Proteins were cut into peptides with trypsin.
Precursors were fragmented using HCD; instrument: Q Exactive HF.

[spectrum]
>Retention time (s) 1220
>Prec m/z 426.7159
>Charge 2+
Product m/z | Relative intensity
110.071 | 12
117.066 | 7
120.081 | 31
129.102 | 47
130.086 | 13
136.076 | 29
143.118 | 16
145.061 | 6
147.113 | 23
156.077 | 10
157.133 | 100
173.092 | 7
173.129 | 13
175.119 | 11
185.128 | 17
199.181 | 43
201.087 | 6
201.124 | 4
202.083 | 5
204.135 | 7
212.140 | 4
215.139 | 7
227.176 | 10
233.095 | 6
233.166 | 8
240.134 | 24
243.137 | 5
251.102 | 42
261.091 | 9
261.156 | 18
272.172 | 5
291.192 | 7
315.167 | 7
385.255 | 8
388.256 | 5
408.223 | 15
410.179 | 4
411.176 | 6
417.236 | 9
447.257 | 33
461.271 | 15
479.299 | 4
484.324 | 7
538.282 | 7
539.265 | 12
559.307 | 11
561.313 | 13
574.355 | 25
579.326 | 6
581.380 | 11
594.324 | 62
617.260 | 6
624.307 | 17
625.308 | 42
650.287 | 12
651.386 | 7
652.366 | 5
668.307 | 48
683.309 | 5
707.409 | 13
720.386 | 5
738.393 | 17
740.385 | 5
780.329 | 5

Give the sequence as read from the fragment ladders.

Precursor (2+) at m/z 426.7159: neutral mass 851.417 Da.

y ladder as read from the C-terminus, with water plus a proton (19.018) as the base:
y1 147.113: +128.095 = K
y2 261.156: +114.043 = N
y3 408.223: +147.067 = F
y4 539.265: +131.042 = M
y5 668.307: +129.042 = E
Taking the last y ion from MH+ leaves 184.12 = a mass that would fit A + L/I

Partial sequence: (184.12 Da)EMFNK.

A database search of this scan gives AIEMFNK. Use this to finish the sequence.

184.12: AI, 184.121 by calculation
Its calculated mass is 851.421 Da, and the precursor gives 851.417.

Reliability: high
Peak labels: [(120.081, "Imm-F"), (129.102, "y1-H2O"), (130.086, "y1-NH3"), (147.113, "y1"), (157.133, "a2"), (185.128, "b2"), (261.156, "y2"), (408.223, "y3"), (539.265, "y4"), (668.307, "y5")]